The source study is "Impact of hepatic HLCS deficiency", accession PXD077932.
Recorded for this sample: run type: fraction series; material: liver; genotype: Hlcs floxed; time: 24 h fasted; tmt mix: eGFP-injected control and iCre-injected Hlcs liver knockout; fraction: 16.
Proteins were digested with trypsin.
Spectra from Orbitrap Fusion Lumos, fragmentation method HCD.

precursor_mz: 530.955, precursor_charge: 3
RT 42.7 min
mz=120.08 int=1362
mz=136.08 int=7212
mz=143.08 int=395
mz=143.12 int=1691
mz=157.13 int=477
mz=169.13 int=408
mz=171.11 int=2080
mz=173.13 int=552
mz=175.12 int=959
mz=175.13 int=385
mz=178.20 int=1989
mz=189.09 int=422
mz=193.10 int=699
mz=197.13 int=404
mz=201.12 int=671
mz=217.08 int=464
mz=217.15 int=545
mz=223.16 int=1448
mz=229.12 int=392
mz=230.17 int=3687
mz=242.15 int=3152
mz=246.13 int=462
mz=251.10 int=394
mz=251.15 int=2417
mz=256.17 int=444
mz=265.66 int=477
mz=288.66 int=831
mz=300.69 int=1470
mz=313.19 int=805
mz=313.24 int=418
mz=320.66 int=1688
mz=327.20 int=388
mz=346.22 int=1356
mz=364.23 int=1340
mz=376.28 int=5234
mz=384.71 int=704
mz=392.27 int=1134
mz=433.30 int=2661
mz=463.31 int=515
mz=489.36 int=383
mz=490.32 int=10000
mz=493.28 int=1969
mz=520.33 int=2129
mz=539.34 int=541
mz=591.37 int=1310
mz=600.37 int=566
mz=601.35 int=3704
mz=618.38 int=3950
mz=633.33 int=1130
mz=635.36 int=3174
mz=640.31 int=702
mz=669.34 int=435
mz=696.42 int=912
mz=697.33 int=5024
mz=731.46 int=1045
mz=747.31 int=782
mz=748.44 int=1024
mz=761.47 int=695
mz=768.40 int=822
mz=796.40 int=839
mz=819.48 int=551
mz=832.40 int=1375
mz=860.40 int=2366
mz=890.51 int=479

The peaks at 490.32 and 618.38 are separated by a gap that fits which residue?
Measured gap 128.06 versus residue mass 128.06: a match to glutamine (Q).

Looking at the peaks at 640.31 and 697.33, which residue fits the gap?
The residue matching the gap of 57.02 is glycine (G), residue mass 57.02.

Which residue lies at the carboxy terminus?
K, lysine.

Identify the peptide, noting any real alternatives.
HLIEM(+15.99)GYLQGGK(+229.16)
Probability correct: 99%
Other candidates: none in contention

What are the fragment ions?
y1 at 376.28, y2 at 433.30, y2++ at 217.15, y3 at 490.32, y4 at 618.38, y5 at 731.46, b2 at 251.15, b3 at 364.23, b4 at 493.28, b5 at 640.31, b5++ at 320.66, b6 at 697.33, b7 at 860.40, y4-H2O at 600.37, y4-NH3 at 601.35, b3-H2O at 346.22, b6-CH4SO at 633.33, b7-CH4SO at 796.40, a2 at 223.16, a6 at 669.34, a7 at 832.40, internal LQ at 242.15, immonium Y at 136.08, cleaved tag at 230.17

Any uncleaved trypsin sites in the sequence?
None.

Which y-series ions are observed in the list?
y1, y2, y3, y4 and y5.